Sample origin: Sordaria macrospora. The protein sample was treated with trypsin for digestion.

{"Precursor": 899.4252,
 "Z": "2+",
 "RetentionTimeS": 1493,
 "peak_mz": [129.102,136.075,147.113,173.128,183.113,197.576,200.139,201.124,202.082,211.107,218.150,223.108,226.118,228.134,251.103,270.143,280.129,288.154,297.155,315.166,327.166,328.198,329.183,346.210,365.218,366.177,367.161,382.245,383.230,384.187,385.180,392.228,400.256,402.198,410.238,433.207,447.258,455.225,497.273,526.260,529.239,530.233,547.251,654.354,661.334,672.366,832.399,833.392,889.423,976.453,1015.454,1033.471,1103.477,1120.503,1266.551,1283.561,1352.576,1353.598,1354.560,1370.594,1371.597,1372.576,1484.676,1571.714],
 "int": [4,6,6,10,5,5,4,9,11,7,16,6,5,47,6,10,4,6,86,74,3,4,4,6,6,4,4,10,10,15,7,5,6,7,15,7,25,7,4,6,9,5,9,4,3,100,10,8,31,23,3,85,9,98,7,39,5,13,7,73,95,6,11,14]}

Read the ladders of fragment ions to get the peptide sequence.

The precursor sits at m/z 899.4252 with charge 2+, so the neutral mass is 1796.836 Da.

y ions, from the C-terminus, starting at water plus a proton (19.018):
y1 147.113: +128.095 = K
y2 218.150: +71.037 = A
y3 346.210: +128.060 = Q
y4 447.258: +101.048 = T
y6 672.366: +225.108 = a gap (could be P + Q, in either order)
y7 832.399: +160.033 = C(+57.02)
y8 889.423: +57.024 = G
y9 976.453: +87.030 = S
y10 1033.471: +57.018 = G
y11 1120.503: +87.032 = S
y12 1283.561: +163.058 = Y
y13 1370.594: +87.033 = S
Gap between the last y ion and the whole peptide (MH+): 427.25 = a gap (residues unknown)

The b series goes from the N-terminus, and its starting value is a proton (1.007):
b2 228.134: +227.127 = a gap (could be A + R, or L/I + N, or Q + V, in either order)
b3 315.166: +87.032 = S

Given the precursor mass, the b ion at 315.166 and the y ion at 1370.594 break bonds that are 113.09 apart: L/I

So far the sequence reads (227.127 Da)SLSYSGSGC(cam)(225.108 Da)TQAK, with masses in place of the unread parts. Mass does not tell L from I, so L stands for either.

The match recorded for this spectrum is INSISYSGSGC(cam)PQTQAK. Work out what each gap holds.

227.127 = IN (calculated 227.127)
225.108 = PQ (calculated 225.111)
Peptide mass: 1796.836 Da (calculated).

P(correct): 99%
Explained peaks:
147.113	y1
218.150	y2
346.210	y3
447.258	y4
672.366	y6
832.399	y7
889.423	y8
976.453	y9
1033.471	y10
1120.503	y11
1283.561	y12
1370.594	y13
228.134	b2
315.166	b3
129.102	y1-18
201.124	y2-17
328.198	y3-18
329.183	y3-17
654.354	y6-18
1015.454	y10-18
1103.477	y11-17
1266.551	y12-17
1352.576	y13-18
211.107	b2-17
297.155	b3-18
410.238	b4-18
497.273	b5-18
200.139	a2
202.082	int NS
223.108	int SY-28
226.118	int PQ
251.103	int SY
270.143	int SIS-18
288.154	int SIS
327.166	int PQT
402.198	int NSIS
455.225	int PQTQ
526.260	int PQTQA
136.075	Imm-Y
1371.597	y13 isotope